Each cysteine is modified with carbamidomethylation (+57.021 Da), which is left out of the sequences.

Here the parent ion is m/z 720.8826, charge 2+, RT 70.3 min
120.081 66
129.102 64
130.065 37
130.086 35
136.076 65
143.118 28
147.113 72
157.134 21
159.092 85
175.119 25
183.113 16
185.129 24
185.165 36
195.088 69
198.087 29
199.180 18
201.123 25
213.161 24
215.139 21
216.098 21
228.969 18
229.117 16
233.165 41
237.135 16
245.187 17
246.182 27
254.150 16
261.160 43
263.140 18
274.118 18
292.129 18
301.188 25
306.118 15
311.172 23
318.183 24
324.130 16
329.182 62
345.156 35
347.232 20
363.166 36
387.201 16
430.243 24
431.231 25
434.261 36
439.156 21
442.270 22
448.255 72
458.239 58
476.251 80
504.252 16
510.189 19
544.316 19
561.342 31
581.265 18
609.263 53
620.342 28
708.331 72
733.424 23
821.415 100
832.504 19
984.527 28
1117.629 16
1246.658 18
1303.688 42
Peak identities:
147.113	y1 +K
246.182	y2 +V
347.232	y3 +T
434.261	y4 +S
620.342	y5 +W
733.424	y6 +L
1117.629	y10
1246.658	y11 +E
1303.688	y12 +G
195.088	b2 +HG
324.130	b3 +E
439.156	b4 +D
510.189	b5 +A
609.263	b6 +V
708.331	b7 +V
821.415	b8 +L
504.252	b9²⁺ +W
129.102	y1-H2O
130.086	y1-NH3
306.118	b3-H2O
581.265	a6
387.201	int(LWS)
159.092	imm(W)
Interpretation: HGEDAVVLWSTVK
Confidence: high, 90%
Molecular formula: C65H101N17O20; Theoretical neutral mass: 1439.7409 Da; Error: +6.8 ppm; Intensity explained: 41%; Bond coverage: 12 of 12; Neutral mass: 1439.751 Da; Termini: one end was not made by the enzyme

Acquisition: The sample: organism: Metallosphaera javensis; material: whole cells; treatment: none (host monoculture). The digesting enzyme was trypsin. These are HCD spectra acquired on Orbitrap Exploris 480.